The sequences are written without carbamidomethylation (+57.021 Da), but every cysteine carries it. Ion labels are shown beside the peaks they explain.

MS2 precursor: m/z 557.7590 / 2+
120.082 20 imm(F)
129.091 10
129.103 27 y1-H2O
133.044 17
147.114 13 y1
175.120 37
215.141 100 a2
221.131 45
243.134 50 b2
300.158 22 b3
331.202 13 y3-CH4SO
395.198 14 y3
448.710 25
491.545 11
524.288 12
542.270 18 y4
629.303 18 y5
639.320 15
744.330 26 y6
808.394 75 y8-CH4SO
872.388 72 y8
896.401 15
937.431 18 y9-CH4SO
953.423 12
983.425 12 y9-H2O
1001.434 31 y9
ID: IEGADSFM[+15.9949]TK
Conf.: secure
Chemical formula: C47H75N11O18S; Monoisotopic mass: 1113.5012 Da; Error: +2.0 ppm; Share of listed intensity explained: 73%; Bond coverage: 8 of 9; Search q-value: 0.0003; Precursor neutral mass: 1113.503 Da; Residues whose order the peaks leave open: M8-T9

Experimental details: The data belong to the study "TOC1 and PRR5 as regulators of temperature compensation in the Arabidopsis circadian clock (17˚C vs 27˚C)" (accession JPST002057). In terms of species, the sample is from Arabidopsis thaliana. The study asks how the Arabidopsis circadian clock keeps a near-24 h period across ambient temperatures, focusing on the clock repressors TOC1 and PRR5 and their temperature-dependent ubiquitination and degradation by the E3 ligase LKP2. Digestion was done with trypsin. Note that the data were acquired on Orbitrap Exploris 480 with HCD fragmentation.